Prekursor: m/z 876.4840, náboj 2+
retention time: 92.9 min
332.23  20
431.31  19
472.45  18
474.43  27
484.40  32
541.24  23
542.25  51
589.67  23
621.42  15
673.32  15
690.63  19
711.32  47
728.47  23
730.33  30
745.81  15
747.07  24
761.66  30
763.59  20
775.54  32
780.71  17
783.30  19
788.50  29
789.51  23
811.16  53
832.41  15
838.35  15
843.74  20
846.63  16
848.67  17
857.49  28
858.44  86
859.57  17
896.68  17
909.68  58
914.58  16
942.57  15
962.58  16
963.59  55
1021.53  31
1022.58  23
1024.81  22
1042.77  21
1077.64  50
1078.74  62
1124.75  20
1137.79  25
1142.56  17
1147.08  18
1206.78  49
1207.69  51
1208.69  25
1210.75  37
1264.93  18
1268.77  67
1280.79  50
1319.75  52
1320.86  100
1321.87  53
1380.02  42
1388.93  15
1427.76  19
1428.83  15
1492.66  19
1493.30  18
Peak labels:
  472.45 y5+
  843.74 y9+
  914.58 y10+ +A
  1042.77 y11+ +Q
  1268.77 y13+ +PE
  484.40 b4+
  909.68 b8+
  1124.75 b10+ +SQ
  1280.79 b12+ +GV
  896.68 y10-H2O+
Assignment: ELQLPEQASQGVVLGAL
P(correct): 98%
Other contenders: -
PTMs: none; Monoisotopic mass: 1750.9465 Da; Share of listed intensity explained: 17%; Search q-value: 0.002; Species: Myxococcus xanthus; Measured neutral mass: 1750.953 Da; Peptide ends: one end was not made by the enzyme; Order not fixed by the main ion series: E1-L4, P5-E6, S9-Q10, G11-V12, V13-L17

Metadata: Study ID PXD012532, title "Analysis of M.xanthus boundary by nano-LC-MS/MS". The sample was prepared from Myxococcus xanthus DK 1622. The peptides come from proteins digested with trypsin. Spectra were acquired by CID fragmentation; the instrument was LTQ Orbitrap Velos. Fragment masses are of low resolution, good to about 0.5 m/z.